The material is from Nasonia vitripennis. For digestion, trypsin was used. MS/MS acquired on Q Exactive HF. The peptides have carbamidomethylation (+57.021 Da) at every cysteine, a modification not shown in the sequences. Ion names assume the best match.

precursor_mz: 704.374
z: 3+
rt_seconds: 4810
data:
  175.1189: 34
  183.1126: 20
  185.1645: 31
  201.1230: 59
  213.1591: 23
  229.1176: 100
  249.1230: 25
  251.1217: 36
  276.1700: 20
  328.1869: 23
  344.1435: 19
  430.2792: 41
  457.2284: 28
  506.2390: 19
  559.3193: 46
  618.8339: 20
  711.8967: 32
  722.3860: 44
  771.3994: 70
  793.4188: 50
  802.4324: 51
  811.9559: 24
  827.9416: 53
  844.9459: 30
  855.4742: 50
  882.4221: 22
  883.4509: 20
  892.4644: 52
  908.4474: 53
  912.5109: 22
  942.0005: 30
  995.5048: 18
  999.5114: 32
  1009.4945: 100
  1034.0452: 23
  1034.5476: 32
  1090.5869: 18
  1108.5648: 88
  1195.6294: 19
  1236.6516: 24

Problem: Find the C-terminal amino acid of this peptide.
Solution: R, that is, arginine.

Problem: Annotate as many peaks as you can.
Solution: y1 +R 175.1189, y4 +AAI 430.2792, y5 +E 559.3193, y6 +Y 722.3860, y7 +A 793.4188, y8 +D 908.4474, y9 +T 1009.4945, y10 +V 1108.5648, y11 +K 1236.6516, y11++ 618.8339, y14++ +GTF 771.3994, y15++ +L 827.9416, y16++ +E 892.4644, y17++ +V 942.0005, y18++ +D 999.5114, b2 +LD 229.1176, b3 +V 328.1869, b4 +E 457.2284, y16-H2O++ 883.4509, a2 201.1230, int(TF) 249.1230, int(FK) 276.1700, int(DVE) 344.1435

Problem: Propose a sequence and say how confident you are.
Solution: LDVELGTFKVTDAYEAAIR
Confidence: confident, 99%

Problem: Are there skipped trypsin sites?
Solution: Uncut after K9; total 1.